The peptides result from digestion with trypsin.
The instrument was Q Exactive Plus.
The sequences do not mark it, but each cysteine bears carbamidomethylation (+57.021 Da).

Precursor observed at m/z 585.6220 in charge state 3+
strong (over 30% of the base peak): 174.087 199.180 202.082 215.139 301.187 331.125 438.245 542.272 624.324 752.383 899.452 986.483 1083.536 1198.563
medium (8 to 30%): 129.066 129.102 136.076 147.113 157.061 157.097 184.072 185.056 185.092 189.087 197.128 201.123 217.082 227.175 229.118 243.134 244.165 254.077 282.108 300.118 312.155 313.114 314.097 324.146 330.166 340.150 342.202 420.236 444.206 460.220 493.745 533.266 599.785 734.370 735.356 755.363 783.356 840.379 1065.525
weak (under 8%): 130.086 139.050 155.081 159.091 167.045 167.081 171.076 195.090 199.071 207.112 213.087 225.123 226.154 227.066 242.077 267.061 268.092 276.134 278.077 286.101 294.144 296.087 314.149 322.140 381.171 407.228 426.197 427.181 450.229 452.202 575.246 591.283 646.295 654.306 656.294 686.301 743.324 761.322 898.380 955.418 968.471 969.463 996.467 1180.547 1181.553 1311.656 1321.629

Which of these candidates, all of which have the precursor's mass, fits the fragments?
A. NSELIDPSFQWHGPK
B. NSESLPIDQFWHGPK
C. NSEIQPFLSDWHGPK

A (NSELIDPSFQWHGPK).

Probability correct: 99%
Labelled peaks: 147.113: y1, 244.165: y2, 301.187: y3, 438.245: y4, 624.324: y5, 752.383: y6, 899.452: y7, 450.229: y7^2, 986.483: y8, 493.745: y8^2, 1083.536: y9, 542.272: y9^2, 1198.563: y10, 599.785: y10^2, 1311.656: y11, 202.082: b2, 331.125: b3, 444.206: b4, 129.102: y1-H2O, 130.086: y1-NH3, 226.154: y2-H2O, 420.236: y4-H2O, 735.356: y6-NH3, 968.471: y8-H2O, 969.463: y8-NH3, 1065.525: y9-H2O, 533.266: y9-H2O^2, 1180.547: y10-H2O, 184.072: b2-H2O, 185.056: b2-NH3, 313.114: b3-H2O, 314.097: b3-NH3, 426.197: b4-H2O, 427.181: b4-NH3, 654.306: b6-H2O, 174.087: a2, 155.081: int GP, 157.097: int PS-CO, 167.081: int PS-H2O, 185.092: int PS, 189.087: int SE-CO, 199.071: int SE-H2O, 199.180: int LI-CO, 201.123: int ID-CO, 213.087: int DP, 215.139: int EL-CO, 217.082: int SE, 225.123: int EL-H2O, 227.175: int LI, 229.118: int ID, 243.134: int EL, 276.134: int FQ, 282.108: int DPS-H2O, 300.118: int DPS, 312.155: int SEL-H2O, 324.146: int WH, 330.166: int SEL, 342.202: int LID, 452.202: int QWH, 460.220: int PSFQ, 646.295: int PSFQW, 783.356: int PSFQWH, 159.091: imm. W, 1181.553: y10-H2O M+1